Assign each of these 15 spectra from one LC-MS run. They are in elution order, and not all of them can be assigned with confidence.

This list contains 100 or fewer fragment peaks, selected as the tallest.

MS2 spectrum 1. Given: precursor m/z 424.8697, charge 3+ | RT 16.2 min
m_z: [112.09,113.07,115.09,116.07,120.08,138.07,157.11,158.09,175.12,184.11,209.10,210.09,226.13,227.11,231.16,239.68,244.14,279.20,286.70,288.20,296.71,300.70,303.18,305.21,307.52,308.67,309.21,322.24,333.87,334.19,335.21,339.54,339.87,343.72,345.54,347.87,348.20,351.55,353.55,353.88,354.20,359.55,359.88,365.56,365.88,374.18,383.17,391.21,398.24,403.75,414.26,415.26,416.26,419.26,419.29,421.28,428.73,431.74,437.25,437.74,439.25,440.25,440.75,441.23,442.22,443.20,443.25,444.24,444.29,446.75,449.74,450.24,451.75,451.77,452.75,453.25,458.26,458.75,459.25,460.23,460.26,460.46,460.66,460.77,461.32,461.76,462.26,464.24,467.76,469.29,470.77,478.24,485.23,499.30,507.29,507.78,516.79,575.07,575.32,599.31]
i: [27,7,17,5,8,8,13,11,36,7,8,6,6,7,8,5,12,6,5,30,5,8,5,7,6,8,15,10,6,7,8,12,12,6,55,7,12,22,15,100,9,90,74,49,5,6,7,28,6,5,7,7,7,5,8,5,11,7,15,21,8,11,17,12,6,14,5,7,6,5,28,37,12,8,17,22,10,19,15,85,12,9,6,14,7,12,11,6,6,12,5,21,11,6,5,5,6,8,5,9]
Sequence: not identified

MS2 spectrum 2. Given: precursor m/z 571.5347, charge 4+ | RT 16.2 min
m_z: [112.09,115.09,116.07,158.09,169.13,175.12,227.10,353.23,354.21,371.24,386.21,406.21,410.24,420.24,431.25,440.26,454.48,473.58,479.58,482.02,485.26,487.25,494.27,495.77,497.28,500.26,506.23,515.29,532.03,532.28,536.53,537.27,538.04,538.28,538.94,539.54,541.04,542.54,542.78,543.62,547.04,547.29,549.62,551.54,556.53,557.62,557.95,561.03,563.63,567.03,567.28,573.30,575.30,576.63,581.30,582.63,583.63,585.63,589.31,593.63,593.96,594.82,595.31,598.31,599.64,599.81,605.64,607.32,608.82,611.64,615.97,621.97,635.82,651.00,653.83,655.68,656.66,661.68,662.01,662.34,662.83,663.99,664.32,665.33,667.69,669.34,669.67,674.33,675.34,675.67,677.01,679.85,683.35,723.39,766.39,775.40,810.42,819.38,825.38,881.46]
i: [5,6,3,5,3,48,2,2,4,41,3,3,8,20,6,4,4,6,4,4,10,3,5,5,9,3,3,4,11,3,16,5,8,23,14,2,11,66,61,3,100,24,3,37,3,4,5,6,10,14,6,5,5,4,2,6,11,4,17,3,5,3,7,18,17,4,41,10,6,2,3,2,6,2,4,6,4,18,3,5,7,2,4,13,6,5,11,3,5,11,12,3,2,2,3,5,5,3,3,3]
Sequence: no reliable match

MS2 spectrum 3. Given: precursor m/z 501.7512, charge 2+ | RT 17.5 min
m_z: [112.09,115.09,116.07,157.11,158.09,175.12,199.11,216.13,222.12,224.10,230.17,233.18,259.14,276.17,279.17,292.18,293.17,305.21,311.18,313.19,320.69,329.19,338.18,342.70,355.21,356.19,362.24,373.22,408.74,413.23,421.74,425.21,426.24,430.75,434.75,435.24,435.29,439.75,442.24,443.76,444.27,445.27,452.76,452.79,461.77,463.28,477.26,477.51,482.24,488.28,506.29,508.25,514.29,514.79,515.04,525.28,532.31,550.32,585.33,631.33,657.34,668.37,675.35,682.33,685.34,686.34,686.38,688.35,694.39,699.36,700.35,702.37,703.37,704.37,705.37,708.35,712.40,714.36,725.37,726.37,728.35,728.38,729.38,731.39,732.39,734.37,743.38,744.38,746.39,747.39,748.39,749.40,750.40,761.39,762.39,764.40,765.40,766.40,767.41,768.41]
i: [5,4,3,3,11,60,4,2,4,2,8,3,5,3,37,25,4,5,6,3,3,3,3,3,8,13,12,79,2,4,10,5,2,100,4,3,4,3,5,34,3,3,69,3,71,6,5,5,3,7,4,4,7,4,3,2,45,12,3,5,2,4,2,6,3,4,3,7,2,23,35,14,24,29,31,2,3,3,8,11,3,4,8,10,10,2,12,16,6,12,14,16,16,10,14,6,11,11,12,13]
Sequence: none found

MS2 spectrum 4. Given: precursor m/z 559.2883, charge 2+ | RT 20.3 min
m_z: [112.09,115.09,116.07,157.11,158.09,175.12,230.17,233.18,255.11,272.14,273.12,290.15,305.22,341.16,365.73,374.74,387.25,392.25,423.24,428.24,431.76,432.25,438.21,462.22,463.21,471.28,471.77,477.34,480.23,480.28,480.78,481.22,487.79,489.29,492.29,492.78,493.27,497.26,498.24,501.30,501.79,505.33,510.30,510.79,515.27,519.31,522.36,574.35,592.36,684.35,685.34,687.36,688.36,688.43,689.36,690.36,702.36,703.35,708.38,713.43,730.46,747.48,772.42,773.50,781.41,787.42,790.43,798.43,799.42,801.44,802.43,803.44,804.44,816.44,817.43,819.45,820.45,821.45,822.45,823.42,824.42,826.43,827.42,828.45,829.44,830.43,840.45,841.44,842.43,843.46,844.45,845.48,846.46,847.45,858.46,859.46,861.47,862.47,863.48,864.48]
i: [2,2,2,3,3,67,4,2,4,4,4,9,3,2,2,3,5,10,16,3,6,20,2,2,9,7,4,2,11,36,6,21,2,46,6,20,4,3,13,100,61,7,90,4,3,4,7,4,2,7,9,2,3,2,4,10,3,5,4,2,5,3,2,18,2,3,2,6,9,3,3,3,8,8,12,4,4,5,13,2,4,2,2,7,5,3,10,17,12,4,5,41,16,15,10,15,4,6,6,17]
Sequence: unassigned

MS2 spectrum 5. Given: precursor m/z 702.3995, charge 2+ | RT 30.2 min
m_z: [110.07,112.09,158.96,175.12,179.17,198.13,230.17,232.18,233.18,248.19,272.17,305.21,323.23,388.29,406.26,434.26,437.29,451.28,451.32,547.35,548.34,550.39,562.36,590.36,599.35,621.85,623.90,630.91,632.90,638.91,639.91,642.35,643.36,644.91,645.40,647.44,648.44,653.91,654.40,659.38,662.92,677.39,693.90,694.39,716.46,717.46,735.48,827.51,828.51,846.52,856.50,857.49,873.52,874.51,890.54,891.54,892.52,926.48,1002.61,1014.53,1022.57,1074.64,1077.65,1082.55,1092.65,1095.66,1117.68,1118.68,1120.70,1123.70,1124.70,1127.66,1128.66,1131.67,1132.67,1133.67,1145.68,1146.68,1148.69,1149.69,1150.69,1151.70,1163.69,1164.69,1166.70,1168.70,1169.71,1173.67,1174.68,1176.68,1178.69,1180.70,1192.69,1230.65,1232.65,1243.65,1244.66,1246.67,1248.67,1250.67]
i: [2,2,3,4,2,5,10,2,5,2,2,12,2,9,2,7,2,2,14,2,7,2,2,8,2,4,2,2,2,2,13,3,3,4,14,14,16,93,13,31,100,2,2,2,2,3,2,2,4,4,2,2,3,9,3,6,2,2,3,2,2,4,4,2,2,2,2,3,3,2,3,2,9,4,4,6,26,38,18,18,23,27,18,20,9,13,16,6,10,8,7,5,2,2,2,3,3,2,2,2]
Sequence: not identified

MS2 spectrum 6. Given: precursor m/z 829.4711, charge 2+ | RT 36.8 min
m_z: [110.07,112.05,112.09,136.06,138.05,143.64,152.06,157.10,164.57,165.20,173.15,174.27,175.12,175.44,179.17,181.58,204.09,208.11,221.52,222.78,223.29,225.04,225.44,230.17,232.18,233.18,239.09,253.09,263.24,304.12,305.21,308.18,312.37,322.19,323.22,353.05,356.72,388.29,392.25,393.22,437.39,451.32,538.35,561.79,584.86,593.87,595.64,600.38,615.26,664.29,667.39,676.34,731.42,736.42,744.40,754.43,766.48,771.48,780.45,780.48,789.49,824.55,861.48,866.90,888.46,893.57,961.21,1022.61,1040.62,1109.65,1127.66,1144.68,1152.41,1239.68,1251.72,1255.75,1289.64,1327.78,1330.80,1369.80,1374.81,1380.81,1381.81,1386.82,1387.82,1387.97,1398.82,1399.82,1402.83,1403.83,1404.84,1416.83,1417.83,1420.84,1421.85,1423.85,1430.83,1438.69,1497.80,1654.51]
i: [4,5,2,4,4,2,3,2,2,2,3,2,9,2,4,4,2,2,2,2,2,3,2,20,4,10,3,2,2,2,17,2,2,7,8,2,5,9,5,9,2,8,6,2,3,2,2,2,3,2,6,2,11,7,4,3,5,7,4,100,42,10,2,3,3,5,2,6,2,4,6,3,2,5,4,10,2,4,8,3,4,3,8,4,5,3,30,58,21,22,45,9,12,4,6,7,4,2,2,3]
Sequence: unassigned

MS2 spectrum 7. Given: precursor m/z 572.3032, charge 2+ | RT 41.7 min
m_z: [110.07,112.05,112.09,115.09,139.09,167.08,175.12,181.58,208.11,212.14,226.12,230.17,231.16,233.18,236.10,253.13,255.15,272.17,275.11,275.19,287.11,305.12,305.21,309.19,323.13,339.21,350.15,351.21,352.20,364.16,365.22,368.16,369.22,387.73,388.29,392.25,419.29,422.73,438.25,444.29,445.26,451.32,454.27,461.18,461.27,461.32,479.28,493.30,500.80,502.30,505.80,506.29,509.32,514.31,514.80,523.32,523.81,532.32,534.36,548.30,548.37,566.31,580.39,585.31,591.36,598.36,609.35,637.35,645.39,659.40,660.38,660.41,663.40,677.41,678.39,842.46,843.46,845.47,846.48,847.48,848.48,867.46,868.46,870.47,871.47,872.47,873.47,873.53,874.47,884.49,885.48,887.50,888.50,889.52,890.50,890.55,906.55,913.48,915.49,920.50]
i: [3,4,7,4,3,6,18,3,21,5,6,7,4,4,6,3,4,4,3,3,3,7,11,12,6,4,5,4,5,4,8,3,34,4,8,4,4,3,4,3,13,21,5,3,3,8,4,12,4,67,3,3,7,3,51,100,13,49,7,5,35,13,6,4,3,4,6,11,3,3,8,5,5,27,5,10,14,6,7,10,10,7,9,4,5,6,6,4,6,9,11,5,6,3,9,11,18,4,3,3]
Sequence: no reliable match

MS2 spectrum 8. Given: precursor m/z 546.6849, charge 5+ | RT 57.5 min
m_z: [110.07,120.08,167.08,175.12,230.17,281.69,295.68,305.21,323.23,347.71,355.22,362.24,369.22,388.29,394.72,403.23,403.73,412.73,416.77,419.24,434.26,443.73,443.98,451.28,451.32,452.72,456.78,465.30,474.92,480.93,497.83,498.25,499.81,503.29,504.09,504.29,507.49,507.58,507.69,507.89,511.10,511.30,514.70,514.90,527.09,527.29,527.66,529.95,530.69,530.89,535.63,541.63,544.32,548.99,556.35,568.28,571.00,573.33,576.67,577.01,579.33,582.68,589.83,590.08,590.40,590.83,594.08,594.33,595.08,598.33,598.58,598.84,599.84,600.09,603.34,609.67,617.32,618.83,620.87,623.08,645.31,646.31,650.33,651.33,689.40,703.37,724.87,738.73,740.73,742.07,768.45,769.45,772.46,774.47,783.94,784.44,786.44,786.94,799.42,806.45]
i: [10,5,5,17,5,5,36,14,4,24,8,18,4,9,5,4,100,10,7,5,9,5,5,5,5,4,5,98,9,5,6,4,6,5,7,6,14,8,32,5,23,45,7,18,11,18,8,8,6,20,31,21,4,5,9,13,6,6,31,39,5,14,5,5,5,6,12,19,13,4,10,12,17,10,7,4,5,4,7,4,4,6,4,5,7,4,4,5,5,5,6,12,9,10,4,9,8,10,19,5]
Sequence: no peptide assigned

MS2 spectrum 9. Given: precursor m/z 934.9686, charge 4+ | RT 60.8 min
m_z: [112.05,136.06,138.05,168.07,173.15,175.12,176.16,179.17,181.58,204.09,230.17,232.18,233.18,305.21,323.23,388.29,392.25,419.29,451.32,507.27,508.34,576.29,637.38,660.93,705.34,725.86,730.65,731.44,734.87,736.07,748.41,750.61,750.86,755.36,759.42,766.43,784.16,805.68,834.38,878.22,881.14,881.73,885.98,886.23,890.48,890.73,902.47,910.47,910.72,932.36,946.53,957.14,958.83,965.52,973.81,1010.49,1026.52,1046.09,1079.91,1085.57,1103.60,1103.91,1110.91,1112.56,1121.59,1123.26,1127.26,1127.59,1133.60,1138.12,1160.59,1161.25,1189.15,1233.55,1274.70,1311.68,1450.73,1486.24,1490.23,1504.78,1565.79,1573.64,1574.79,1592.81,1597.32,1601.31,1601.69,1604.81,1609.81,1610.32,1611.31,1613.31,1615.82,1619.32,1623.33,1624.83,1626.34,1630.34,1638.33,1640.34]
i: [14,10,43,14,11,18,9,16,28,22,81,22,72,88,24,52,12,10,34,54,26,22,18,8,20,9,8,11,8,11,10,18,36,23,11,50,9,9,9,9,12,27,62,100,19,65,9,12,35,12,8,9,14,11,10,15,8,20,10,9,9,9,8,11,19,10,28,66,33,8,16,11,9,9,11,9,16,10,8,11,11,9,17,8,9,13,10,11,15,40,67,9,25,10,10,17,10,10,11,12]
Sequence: no reliable match

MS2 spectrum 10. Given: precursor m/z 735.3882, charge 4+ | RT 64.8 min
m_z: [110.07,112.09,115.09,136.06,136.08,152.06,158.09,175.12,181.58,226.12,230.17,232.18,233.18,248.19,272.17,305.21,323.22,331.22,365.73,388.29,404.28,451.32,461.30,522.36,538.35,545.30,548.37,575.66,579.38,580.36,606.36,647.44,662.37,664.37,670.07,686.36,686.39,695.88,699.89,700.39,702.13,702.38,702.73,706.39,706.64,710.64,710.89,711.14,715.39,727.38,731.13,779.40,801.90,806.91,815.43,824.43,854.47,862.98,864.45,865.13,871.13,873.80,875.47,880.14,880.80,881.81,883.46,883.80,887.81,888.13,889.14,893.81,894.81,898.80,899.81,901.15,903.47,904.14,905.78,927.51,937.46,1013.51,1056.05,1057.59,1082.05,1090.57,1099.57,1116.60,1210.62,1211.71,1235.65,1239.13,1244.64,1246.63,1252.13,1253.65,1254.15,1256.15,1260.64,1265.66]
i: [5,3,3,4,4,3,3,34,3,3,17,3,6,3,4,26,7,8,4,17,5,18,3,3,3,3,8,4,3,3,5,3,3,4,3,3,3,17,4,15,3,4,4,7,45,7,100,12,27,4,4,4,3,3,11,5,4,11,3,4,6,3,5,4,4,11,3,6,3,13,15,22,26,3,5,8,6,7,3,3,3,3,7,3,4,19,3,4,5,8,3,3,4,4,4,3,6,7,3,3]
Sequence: unassigned

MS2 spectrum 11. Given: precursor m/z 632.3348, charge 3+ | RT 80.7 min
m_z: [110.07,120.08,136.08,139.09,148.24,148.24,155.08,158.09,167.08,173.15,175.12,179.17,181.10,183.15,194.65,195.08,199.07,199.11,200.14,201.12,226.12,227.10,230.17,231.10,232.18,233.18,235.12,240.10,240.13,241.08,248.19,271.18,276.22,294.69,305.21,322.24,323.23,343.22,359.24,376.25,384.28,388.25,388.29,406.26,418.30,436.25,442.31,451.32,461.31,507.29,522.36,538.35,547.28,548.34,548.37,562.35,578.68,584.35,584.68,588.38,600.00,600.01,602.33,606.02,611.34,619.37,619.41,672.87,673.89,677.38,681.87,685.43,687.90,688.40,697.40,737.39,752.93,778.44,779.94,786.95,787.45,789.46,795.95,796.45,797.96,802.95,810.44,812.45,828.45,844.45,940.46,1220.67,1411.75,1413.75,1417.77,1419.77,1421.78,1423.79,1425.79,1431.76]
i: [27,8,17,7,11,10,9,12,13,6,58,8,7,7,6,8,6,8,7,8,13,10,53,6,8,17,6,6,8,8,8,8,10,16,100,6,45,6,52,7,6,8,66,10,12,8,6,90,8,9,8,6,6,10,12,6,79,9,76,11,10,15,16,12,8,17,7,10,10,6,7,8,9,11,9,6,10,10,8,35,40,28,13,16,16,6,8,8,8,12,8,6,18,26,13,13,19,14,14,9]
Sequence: unidentified

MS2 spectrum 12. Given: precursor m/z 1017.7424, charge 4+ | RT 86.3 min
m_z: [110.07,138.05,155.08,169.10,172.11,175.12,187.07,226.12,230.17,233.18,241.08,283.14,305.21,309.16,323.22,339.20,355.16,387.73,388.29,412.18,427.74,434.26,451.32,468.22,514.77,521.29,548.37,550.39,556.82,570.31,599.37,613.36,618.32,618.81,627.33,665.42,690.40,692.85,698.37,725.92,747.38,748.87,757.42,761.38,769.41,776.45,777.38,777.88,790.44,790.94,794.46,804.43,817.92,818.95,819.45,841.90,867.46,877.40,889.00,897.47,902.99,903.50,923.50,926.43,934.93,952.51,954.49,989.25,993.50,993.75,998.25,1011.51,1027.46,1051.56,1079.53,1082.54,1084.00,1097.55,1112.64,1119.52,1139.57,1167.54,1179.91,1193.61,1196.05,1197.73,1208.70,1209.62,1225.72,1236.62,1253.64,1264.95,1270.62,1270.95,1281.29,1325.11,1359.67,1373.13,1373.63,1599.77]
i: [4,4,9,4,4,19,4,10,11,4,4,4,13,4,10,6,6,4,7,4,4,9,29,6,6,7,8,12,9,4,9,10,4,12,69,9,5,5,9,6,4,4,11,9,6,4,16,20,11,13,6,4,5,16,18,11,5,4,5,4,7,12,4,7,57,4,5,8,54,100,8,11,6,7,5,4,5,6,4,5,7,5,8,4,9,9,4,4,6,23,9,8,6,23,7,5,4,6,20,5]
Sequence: none found

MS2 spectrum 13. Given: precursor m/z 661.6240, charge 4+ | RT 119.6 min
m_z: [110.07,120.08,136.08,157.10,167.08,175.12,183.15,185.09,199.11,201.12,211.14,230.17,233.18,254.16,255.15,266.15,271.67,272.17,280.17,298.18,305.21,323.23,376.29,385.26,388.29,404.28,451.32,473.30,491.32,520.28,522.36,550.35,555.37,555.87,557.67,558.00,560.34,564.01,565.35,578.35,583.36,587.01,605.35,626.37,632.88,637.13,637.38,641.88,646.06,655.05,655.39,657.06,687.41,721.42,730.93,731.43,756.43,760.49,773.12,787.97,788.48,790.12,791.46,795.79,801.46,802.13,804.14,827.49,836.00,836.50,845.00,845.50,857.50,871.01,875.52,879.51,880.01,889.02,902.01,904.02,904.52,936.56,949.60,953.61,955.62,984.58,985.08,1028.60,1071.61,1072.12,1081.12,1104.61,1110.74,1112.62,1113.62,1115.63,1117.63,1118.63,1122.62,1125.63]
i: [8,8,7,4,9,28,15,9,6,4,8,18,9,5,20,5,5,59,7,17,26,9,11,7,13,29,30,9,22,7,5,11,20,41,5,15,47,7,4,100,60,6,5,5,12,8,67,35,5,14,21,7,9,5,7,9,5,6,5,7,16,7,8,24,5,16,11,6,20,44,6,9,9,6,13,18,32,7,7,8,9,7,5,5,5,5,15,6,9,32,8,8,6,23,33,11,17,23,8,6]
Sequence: none found

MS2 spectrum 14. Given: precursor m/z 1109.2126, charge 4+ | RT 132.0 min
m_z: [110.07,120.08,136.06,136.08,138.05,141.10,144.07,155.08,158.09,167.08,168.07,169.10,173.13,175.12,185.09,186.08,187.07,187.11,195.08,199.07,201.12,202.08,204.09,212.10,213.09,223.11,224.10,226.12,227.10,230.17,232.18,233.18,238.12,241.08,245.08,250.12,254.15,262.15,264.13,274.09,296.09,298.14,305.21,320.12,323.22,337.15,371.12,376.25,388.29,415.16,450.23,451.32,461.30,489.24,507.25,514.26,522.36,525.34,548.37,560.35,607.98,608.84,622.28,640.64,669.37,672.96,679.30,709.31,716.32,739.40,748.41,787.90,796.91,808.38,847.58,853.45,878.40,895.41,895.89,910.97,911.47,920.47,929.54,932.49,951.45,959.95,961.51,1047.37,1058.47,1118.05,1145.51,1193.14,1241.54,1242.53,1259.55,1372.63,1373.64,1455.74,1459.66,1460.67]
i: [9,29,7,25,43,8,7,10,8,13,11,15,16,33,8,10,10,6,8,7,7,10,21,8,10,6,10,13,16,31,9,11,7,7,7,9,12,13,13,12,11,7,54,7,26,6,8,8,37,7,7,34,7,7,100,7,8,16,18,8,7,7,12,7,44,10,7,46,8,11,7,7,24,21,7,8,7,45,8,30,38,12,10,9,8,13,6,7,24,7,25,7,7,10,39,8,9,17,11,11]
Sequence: not identified

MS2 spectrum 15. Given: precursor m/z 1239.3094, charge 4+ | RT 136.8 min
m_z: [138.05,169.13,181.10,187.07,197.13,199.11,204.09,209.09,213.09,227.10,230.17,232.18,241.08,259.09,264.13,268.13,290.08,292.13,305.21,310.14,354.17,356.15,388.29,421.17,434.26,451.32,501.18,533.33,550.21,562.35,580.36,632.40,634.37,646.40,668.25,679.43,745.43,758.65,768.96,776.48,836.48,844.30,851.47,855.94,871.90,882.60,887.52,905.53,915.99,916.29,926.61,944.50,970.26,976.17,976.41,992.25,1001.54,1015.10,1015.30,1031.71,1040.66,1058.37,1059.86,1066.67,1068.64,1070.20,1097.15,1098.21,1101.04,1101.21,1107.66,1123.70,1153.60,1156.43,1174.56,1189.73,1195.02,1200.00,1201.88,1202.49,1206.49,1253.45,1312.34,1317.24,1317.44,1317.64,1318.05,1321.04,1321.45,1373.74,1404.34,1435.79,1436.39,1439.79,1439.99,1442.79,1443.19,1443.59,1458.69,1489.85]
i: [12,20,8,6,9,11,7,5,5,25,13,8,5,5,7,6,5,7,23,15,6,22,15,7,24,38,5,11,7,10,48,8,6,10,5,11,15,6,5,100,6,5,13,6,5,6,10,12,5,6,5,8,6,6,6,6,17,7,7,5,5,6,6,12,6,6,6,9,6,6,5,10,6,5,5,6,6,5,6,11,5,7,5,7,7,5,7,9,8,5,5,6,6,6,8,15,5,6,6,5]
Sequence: unassigned

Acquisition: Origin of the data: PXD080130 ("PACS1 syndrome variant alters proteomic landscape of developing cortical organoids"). This one is from Homo sapiens. Experimental condition: material: cortical organoids. The digesting enzyme was trypsin. Which instrument and fragmentation? Orbitrap Fusion Lumos and HCD.